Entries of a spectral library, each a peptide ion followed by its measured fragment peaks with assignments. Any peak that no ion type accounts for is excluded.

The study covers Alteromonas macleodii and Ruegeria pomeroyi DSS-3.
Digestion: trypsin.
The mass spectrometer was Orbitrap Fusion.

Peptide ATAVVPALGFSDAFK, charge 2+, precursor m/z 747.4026
155.081 / 18 b2-H2O; 169.097 / 10 int. PA; 169.133 / 1 int. VP-CO
171.112 / 8 int. AV; 171.149 / 2 int. VV-CO; 173.092 / 10 b2
197.128 / 2 int. VP; 199.144 / 3 int. VV; 205.096 / 1 int. GF
226.118 / 61 b3-H2O; 242.149 / 1 int. ALG; 244.129 / 31 b3
254.149 / 8 int. TAV-H2O; 268.165 / 2 int. VPA; 270.180 / 4 int. AVV
272.160 / 12 int. TAV; 274.102 / 2 int. SDA; 276.168 / 1 y2-H2O
282.180 / 6 int. PAL; 292.129 / 1 int. GFS; 294.181 / 4 y2
315.202 / 39 a4; 325.186 / 19 b4-H2O; 339.201 / 4 int. PALG
343.197 / 59 b4; 365.217 / 6 y3; 371.228 / 5 int. TAVV
407.156 / 1 int. GFSD; 414.271 / 7 a5; 421.170 / 2 int. FSDA
424.254 / 6 b5-H2O; 442.265 / 6 b5; 480.244 / 5 y4
486.272 / 3 int. PALGF; 526.773 / 8 y10(2+); 567.276 / 10 y5
573.306 / 2 int. PALGFS; 576.313 / 1 y11(2+); 714.343 / 5 y6
771.364 / 17 y7; 884.449 / 13 y8; 955.486 / 8 y9
1034.529 / 5 y10-H2O; 1052.538 / 100 y10; 1151.606 / 15 y11
1250.673 / 3 y12; 1321.705 / 1 y13
Confidence in the match: 99%

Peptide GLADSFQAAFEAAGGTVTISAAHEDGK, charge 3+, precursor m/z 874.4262
171.113 / 100 b2; 186.087 / 27 int. AGG; 186.124 / 54 y2-H2O
204.134 / 59 y2; 242.148 / 28 b3; 258.145 / 22 int. GTV
271.140 / 66 int. QAA; 290.151 / 19 int. AAF; 329.145 / 24 int. EAAG
348.155 / 28 int. AFE; 357.177 / 19 b4; 426.198 / 31 b5-H2O
585.264 / 67 y5; 656.303 / 59 y6; 727.345 / 29 y7
814.368 / 67 y8; 927.461 / 34 y9; 1028.493 / 87 y10
1127.563 / 25 y11; 1285.654 / 30 y13; 1324.644 / 33 y14-H2O
1342.655 / 55 y14; 1343.668 / 83 y14 isotope; 1413.704 / 32 y15
1484.743 / 30 y16
Confidence in the match: 90%

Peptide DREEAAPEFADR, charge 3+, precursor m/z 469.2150
157.108 / 1 y1-H2O; 158.092 / 7 y1-NH3; 169.097 / 2 int. AP
175.118 / 48 y1; 187.071 / 2 int. AD; 191.118 / 2 int. FA-CO
199.107 / 36 int. PE-CO; 219.112 / 3 int. FA; 227.102 / 35 int. PE
241.081 / 1 int. EE-H2O; 249.123 / 2 int. EF-CO; 254.629 / 2 y4(2+)
255.108 / 11 b2-NH3; 259.091 / 1 int. EE; 265.613 / 2 b4(2+)
272.134 / 7 b2; 273.118 / 10 y2-NH3; 277.118 / 2 int. EF
286.150 / 1 int. RE; 290.145 / 8 y2; 301.130 / 2 b5(2+)
334.139 / 2 int. FAD; 336.650 / 1 b6(2+); 344.155 / 5 y3-NH3
356.156 / 1 int. PEF-H2O; 358.671 / 10 y6-H2O(2+); 361.182 / 28 y3
367.676 / 51 y6(2+); 373.181 / 3 a3; 374.170 / 6 int. PEF
384.150 / 5 b3-NH3; 401.177 / 6 b3; 415.193 / 4 int. REE
486.230 / 5 int. REEA; 490.240 / 1 y4-H2O; 491.224 / 6 y4-NH3
502.225 / 12 a4; 508.250 / 100 y4; 512.203 / 1 b4-H2O
513.193 / 5 b4-NH3; 530.219 / 63 b4; 560.234 / 3 int. PEFAD
573.261 / 22 a5; 583.244 / 2 b5-H2O; 584.232 / 4 b5-NH3
601.256 / 94 b5; 619.282 / 21 y5-H2O; 637.292 / 62 y5
644.298 / 68 a6; 654.283 / 2 b6-H2O; 655.268 / 2 b6-NH3
672.292 / 94 b6; 716.337 / 2 y6-H2O; 717.321 / 3 y6-NH3
734.344 / 63 y6; 805.379 / 1 y7; 870.394 / 5 a8
898.388 / 9 b8
Confidence in the match: 99%

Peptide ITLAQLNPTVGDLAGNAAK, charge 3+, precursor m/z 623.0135
157.133 / 14 int. LA-CO; 171.112 / 34 int. PT-CO; 172.071 / 5 int. GN
181.097 / 31 int. PT-H2O; 185.128 / 18 int. LA; 187.144 / 78 a2
197.128 / 34 b2-H2O; 199.108 / 14 int. PT; 200.102 / 23 int. AQ
200.138 / 12 y2-H2O; 201.123 / 33 y2-NH3; 212.103 / 18 int. NP
215.139 / 61 b2; 218.149 / 15 y2; 228.134 / 15 int. LN
229.117 / 12 int. DL; 242.149 / 12 int. QL; 243.109 / 17 int. AGN
268.164 / 11 int. TLA-H2O; 272.124 / 5 int. VGD; 286.141 / 11 int. GDL
286.176 / 9 int. TLA; 289.186 / 17 y3; 295.139 / 14 int. NPT-H2O
300.155 / 9 int. DLA; 310.212 / 31 b3-H2O; 313.151 / 6 int. NPT
313.186 / 24 int. LAQ; 314.144 / 12 int. AGNA; 356.191 / 10 int. QLN
399.256 / 11 b4; 403.229 / 11 y4; 414.234 / 11 int. TLAQ
426.269 / 8 int. LAQL; 427.229 / 8 int. AQLN; 460.251 / 46 y5
470.220 / 13 int. PTVGD; 509.307 / 12 b5-H2O; 527.321 / 26 b5
531.288 / 65 y6; 557.298 / 11 y12(2+); 640.404 / 13 b6
644.374 / 28 y7; 736.430 / 8 b7-H2O; 737.422 / 4 b7-NH3
754.445 / 24 b7; 798.408 / 5 y9-H2O; 799.393 / 4 y9-NH3
816.419 / 100 y9; 915.490 / 45 y10; 934.541 / 4 b9-H2O
1016.542 / 15 y11; 1095.588 / 13 y12-H2O; 1113.588 / 21 y12
Confidence in the match: 99%